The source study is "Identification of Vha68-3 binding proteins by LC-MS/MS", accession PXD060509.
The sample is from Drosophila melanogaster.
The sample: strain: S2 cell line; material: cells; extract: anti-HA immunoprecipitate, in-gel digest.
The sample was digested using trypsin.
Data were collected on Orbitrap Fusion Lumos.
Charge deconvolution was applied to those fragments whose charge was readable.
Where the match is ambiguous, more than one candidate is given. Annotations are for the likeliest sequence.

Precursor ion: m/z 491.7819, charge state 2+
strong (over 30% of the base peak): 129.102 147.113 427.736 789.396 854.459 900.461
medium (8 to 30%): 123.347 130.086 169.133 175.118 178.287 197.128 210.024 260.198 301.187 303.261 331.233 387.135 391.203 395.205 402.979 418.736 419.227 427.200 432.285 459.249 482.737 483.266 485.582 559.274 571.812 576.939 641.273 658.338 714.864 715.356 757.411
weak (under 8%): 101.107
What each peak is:
854.459,y8
129.102,y1-H2O
147.113,y1
427.736,y8++
483.266,parent-NH3++
658.338,y6
757.411,y7
130.086,y1-NH3
419.227,y8-NH3++
301.187,y3
559.274,y5
169.133,internal PV-CO
418.736,b8++
197.128,internal PV
101.107,a1
Peptide: KPVVEEGPK
Chance of being right: 0.99
Could also be: n/a
Modifications: none
Monoisotopic mass: 981.5495 Da
Precursor mass error: -0.3 ppm
Share of listed intensity explained: 50%
Backbone bonds with an ion: 6 of 8
Stretches of unproven order: G7-P8